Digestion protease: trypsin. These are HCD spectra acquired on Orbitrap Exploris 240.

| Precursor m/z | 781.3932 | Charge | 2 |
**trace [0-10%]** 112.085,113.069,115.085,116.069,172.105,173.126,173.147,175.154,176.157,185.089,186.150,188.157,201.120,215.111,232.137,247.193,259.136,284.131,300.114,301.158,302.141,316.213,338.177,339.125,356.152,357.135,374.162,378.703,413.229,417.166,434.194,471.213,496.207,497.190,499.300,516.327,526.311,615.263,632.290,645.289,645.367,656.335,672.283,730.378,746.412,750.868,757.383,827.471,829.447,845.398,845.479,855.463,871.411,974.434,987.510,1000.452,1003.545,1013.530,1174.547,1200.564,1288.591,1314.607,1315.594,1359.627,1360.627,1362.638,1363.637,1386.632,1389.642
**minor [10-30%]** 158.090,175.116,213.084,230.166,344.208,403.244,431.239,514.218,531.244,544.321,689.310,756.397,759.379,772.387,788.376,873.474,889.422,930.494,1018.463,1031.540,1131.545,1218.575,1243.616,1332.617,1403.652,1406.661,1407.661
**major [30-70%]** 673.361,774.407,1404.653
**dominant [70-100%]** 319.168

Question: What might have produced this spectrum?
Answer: [TMT6plex]-NSLETVGTPDSGR
Match probability: 0.99

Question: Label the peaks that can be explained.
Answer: imm(R-NH3) (112.09) | y(1)-NH3 (158.09) | internal SL-CO (173.13) | y(1) (175.12) | internal PD-CO (185.09) | internal SL (201.12) | internal PD (213.08) | y(2)-NH3 (215.11) | intact tag (230.17) | y(2) (232.14) | internal PDS (300.11) | y(3)-H2O (301.16) | y(3)-NH3 (302.14) | a(1) (316.21) | y(3) (319.17) | b(1) (344.21) | internal PDSG (357.14) | a(2) (403.24) | b(2)-H2O (413.23) | y(4)-NH3 (417.17) | b(2) (431.24) | y(4) (434.19) | y(5)-NH3 (514.22) | a(3) (516.33) | b(3)-H2O (526.31) | y(5) (531.24) | b(3) (544.32) | y(6)-NH3 (615.26) | y(6) (632.29) | a(4) (645.37) | b(4)-NH3 (656.34) | y(7)-NH3 (672.28) | b(4) (673.36) | y(7) (689.31) | a(5) (746.41) | b(5)-H2O (756.40) | b(5)-NH3 (757.38) | precursor-H2O(2+) (772.39) | b(5) (774.41) | y(8) (788.38) | a(6) (845.48) | b(6)-H2O (855.46) | y(9)-H2O (871.41) | b(6) (873.47) | y(9) (889.42) | b(7) (930.49) | y(10)-H2O (1000.45) | a(8) (1003.55) | b(8)-H2O (1013.53) | y(10) (1018.46) | b(8) (1031.54) | y(11) (1131.55) | y(12)-H2O (1200.56) | y(12) (1218.58) | b(10) (1243.62)

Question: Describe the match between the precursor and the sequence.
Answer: Theoretical m/z 781.4046; mass error -14.6 ppm.

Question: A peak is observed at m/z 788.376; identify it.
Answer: m/z 788.376 is labelled y(8), which refers to the last 8 residues (VGTPDSGR), charge 1+.

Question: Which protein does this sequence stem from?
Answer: Synaptotagmin-7 (Syt7, Q9R0N7), residues 51 to 63.

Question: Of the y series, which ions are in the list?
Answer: y1, y2, y3, y4, y5, y6, y7, y8, y9, y10, y11 and y12.